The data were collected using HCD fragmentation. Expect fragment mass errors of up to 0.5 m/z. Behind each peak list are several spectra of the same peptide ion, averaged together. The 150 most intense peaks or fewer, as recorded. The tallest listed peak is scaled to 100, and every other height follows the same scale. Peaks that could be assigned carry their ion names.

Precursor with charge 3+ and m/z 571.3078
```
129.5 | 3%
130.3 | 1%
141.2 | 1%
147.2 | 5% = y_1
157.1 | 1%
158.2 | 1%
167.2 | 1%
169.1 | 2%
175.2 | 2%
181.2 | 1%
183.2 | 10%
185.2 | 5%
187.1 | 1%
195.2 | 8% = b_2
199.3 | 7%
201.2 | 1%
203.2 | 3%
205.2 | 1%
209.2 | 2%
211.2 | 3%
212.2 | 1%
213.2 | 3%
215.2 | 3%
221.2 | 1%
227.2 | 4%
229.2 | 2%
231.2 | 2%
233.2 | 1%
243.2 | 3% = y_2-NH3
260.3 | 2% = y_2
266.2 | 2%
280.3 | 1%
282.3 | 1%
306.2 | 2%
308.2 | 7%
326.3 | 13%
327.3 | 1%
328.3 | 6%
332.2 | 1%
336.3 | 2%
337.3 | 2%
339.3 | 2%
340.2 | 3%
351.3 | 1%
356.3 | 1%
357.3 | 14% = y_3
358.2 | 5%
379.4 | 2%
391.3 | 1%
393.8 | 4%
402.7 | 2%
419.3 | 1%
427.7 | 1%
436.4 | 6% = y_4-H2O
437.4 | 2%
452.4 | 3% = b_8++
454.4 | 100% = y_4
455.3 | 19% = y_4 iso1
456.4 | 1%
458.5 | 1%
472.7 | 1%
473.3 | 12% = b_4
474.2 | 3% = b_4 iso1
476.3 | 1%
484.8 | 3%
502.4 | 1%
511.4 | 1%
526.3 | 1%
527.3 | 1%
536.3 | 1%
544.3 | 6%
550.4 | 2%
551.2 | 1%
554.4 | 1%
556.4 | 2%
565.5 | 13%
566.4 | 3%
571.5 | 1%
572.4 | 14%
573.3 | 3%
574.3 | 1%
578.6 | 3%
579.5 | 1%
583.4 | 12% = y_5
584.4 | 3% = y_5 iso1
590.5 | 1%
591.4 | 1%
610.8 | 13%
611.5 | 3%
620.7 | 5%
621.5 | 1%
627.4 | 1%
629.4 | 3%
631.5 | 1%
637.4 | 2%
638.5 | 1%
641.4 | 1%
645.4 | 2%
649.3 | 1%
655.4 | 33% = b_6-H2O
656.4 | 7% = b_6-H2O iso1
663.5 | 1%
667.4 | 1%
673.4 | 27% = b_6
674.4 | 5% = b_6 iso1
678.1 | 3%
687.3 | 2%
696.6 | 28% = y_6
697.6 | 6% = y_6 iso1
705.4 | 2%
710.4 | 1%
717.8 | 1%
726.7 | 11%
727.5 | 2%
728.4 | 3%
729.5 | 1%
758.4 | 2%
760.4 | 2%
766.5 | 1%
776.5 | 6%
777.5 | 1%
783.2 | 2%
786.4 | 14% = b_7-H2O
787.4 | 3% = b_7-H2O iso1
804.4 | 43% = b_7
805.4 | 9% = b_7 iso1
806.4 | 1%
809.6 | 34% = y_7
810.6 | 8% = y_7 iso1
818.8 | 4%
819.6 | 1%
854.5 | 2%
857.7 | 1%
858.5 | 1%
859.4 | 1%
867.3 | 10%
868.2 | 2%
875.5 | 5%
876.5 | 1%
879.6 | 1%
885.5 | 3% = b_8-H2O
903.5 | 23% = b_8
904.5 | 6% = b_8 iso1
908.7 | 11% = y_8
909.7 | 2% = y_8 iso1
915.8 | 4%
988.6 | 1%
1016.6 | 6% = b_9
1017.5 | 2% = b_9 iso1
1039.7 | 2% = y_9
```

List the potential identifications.
HGYDVTMVLLEPPIK (very high)

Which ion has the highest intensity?
m/z: 454.4 | Ion: y_4 | Description: the last 4 residues (PPIK), charge 1+

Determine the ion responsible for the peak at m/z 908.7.
At m/z 908.7 the ion is y_8, which denotes the last 8 residues (VLLEPPIK), charge 1+.

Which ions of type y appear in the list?
y1, y2, y3, y4, y5, y6, y7, y8 and y9.